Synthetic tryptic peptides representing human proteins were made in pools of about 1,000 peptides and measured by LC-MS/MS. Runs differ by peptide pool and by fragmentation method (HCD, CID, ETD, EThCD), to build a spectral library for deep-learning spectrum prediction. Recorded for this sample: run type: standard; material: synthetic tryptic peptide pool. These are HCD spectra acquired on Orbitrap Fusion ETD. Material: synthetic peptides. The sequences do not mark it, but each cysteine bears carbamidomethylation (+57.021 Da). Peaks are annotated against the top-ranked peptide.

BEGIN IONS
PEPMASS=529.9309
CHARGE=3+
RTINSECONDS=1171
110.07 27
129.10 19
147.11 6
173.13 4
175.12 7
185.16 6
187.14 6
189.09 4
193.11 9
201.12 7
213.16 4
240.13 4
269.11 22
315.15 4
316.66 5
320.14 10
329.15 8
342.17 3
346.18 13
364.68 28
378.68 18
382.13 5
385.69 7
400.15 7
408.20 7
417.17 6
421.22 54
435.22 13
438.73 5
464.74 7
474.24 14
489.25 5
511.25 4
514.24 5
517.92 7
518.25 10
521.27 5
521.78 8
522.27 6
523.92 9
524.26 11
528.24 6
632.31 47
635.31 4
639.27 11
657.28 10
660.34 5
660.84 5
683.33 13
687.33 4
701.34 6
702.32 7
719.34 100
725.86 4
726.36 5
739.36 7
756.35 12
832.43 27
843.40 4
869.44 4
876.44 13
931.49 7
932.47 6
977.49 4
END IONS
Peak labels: y7 719.34, y6 632.31, imm. H 110.07, y8 832.43, b2 269.11, b6(2+) 378.68, y4 474.24, y3 346.18, b7(2+) 435.22, b6 756.35, b5-H2O 639.27, p-NH3(3+) 524.26, b5-H2O(2+) 320.14, b5 657.28, p-H2O(3+) 523.92, b5(2+) 329.15, y1 175.12, int LS 201.12, y7-NH3 702.32, y9 931.49, b3 400.15, b4 528.24, int VL-CO 185.16, y7-H2O 701.34, y13(2+) isotope 726.36, y12(2+) isotope 660.84, b3-H2O 382.13, y5-NH3 514.24, y12(2+) 660.34, y6(2+) 316.66, y13(2+) 725.86, int LS-CO 173.13, b7 869.44, int ST 189.09, int VL 213.16
Likeliest peptide: HMMKEVLSTGQGNR
Posterior probability: 0.99
Could also be: none
Modified residues: none
Precursor error: +3.2 ppm
Intensity explained: 63%
Precursor neutral mass: 1586.771 Da